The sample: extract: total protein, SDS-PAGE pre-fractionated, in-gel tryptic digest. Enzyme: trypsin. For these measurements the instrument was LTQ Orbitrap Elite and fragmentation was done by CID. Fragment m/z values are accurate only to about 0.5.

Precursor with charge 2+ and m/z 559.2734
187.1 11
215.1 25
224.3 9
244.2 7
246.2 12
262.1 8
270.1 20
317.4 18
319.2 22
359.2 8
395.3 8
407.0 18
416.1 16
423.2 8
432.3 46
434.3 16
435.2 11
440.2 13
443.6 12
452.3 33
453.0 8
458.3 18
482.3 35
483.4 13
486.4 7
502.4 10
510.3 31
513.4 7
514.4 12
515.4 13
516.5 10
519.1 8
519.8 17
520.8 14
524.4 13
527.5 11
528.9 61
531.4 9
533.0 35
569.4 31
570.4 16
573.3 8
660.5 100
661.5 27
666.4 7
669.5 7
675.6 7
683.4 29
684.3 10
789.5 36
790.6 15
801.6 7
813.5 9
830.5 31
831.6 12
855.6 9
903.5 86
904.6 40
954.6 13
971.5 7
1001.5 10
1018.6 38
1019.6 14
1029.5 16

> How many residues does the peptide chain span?
Number of residues: 10.

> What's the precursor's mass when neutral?
Taking the proton mass 1.00728 off the m/z and then multiplying by 2 gives 1116.532 Da.

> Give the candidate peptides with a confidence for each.
VDNEDIDAVK
Confidence in the match: 99%
Other possibilities: n/a

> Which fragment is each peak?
[(215.1, "b2"), (246.2, "y2"), (317.4, "y3"), (395.3, "y7^2+"), (432.3, "y4"), (440.2, "b4-H2O"), (452.3, "y8^2+"), (458.3, "b4"), (573.3, "b5"), (660.5, "y6"), (661.5, "y6 isotope"), (669.5, "b6-NH3"), (789.5, "y7"), (790.6, "y7 isotope"), (801.6, "b7"), (903.5, "y8"), (904.6, "y8 isotope"), (954.6, "b9-NH3"), (971.5, "b9"), (1001.5, "y9-NH3"), (1018.6, "y9"), (1019.6, "y9 isotope")]

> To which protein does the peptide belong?
Germin-like protein (CFC21_085244, A0A9R1IC38, Triticum aestivum), residues 203 to 212; it is shared, with other genes numbering 5.

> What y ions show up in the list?
y2, y3, y4, y6, y7, y8 and y9.